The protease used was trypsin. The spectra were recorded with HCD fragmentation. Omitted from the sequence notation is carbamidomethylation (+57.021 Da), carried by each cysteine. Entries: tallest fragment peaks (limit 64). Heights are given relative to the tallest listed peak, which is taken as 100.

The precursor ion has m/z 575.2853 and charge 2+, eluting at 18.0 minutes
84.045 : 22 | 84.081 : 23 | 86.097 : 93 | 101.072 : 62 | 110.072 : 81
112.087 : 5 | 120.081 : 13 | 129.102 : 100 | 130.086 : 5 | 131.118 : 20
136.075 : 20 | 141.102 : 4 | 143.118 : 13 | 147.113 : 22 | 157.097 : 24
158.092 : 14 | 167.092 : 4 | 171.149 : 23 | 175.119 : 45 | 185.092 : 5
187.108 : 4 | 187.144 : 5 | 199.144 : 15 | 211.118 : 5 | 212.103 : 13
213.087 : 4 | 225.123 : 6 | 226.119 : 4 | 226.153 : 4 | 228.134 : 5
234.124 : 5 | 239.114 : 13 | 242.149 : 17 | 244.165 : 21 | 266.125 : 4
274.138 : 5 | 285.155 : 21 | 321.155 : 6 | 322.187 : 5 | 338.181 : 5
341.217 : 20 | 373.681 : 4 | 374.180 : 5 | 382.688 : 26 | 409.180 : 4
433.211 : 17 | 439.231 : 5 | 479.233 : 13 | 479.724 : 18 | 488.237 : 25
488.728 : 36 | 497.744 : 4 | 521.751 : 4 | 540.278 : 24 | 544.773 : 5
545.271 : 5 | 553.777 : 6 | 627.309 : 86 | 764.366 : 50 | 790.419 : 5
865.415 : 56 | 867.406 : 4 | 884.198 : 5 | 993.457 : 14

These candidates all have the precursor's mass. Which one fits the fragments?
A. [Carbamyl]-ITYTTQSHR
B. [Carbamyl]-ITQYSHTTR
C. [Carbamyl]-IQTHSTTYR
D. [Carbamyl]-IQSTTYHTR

Best fit: C
The matched b and y ions number 4 for A, 6 for B, 11 for C and 7 for D.

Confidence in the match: confident
What each peak is: Q-NH3 immonium (84.045); L/I immonium (86.097); Q immonium (101.072); H immonium (110.072); R-NH3 immonium (112.087); a(1) (129.102); Y immonium (136.075); b(1) (157.097); y(1)-NH3 (158.092); y(1) (175.119); internal TH-CO (211.118); internal TH (239.114); b(2) (285.155); y(2)-NH3 (321.155); y(2) (338.181); y(6)-H2O++ (373.681); y(6)++ (382.688); y(7)++ (433.211); y(3) (439.231); y(8)-NH3++ (488.728); y(4) (540.278); y(5) (627.309); y(6) (764.366); y(7) (865.415)